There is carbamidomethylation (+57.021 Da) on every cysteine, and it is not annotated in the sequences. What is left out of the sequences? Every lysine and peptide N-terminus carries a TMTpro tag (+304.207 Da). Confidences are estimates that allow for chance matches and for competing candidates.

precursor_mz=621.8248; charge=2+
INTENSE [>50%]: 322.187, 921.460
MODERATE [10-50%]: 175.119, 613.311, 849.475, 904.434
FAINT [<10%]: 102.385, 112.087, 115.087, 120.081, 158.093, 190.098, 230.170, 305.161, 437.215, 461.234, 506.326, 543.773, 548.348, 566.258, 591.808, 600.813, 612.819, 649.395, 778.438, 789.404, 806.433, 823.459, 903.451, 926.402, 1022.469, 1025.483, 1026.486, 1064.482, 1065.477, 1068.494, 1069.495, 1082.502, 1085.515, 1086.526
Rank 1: SREEDFR
Assignment confidence: 0.99
Mods: only the fixed ones; Molecular formula: C46[13C]7H84N14[15N]2O18; Calculated monoisotopic mass: 1241.6325 Da; Precursor mass error: +2.0 ppm; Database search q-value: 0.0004; Protein match: RNA-binding protein 12B (RBM12B, Q8IXT5); Protein's organism: Homo sapiens; Measured neutral mass: 1241.635 Da
Ion assignments:
y2 322.187
b5 921.460
prec-NH3++ 613.311
y1 175.119
b5-NH3 904.434
y2-NH3 305.161
prec-H2O++ 612.819
b4 806.433
imm F 120.081
b5++ 461.234
y1-NH3 158.093
a4 778.438
imm R-NH3 112.087
y3 437.215
b5-H2O 903.451
a3 649.395
b4-NH3 789.404
b2 548.348
y4 566.258

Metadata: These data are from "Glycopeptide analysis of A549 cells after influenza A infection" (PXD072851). Digested with trypsin. Frag. method: HCD.